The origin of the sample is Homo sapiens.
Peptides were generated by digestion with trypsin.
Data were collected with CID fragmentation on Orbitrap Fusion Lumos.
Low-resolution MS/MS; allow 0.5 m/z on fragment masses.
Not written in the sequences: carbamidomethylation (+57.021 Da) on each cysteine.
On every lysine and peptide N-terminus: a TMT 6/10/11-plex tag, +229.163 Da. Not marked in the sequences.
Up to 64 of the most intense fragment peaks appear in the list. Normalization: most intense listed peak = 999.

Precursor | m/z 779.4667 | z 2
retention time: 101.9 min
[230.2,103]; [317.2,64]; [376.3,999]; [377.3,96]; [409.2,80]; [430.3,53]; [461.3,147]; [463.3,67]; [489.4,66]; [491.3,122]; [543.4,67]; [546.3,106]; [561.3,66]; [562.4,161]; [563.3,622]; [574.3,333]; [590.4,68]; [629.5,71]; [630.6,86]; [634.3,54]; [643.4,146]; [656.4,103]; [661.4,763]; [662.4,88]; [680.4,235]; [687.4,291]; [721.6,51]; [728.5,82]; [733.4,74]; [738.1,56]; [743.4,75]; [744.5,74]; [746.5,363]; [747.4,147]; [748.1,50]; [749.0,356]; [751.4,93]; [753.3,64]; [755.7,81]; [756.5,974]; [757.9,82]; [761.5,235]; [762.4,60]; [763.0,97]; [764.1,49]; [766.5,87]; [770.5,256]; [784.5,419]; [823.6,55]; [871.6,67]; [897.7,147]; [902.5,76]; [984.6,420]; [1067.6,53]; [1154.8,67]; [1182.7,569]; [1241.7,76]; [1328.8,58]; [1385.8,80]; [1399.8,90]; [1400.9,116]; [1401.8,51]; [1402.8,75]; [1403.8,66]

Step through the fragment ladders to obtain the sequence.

The precursor ion (m/z 779.4667, charge 2+) has a neutral mass of 1556.919 Da.

y ladder, starting at 19.018 for water plus a proton, read from the C-terminus:
y2 491.3: +472.3 = perhaps D + K(+229.16) (order unknown)
y3 590.4: +99.1 = V
y4 687.4: +97.0 = P
y5 784.5: +97.1 = P
y6 897.7: +113.2 = L/I
y7 984.6: +86.9 = S
y9 1154.8: +170.2 = perhaps A + V, or G + L/I (order unknown)
y10 1241.7: +86.9 = S
The gap from the last y ion to the whole peptide (MH+) is 316.2, which corresponds to S with the terminal +229.16

b ladder (N-terminus first), start = proton (1.007):
b1 317.2: +316.2 = S with the terminal +229.16
b3 461.3: +144.1 = perhaps G + S (order unknown)
b4 574.3: +113.0 = L/I
b5 661.4: +87.1 = S
b7 871.6: +210.2 = perhaps L/I + P (order unknown)
b9 1067.6: +196.0 = perhaps P + V (order unknown)
b10 1182.7: +115.1 = D
From the last b ion to the whole peptide (MH+, less water): 357.2 = K(+229.16)

Across the two ladders, b 461.3 to the complement of y 1154.8: 57.2 = G

Answer: the peptide is SSGISLPPVDK, with calculated mass 1556.918 Da. The mass differences alone cannot distinguish L from I.

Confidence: confident, 99%
What each peak is:
m/z 317.2: b1
m/z 376.3: y1 or a2
m/z 461.3: b3
m/z 491.3: y2
m/z 546.3: a4
m/z 574.3: b4
m/z 590.4: y3
m/z 643.4: b5-H2O
m/z 661.4: b5
m/z 662.4: b5 isotope
m/z 687.4: y4
m/z 746.5: a6
m/z 756.5: b6-H2O
m/z 766.5: y5-H2O
m/z 770.5: p-H2O++
m/z 784.5: y5
m/z 871.6: b7
m/z 897.7: y6
m/z 984.6: y7
m/z 1067.6: b9
m/z 1154.8: y9
m/z 1182.7: b10
m/z 1241.7: y10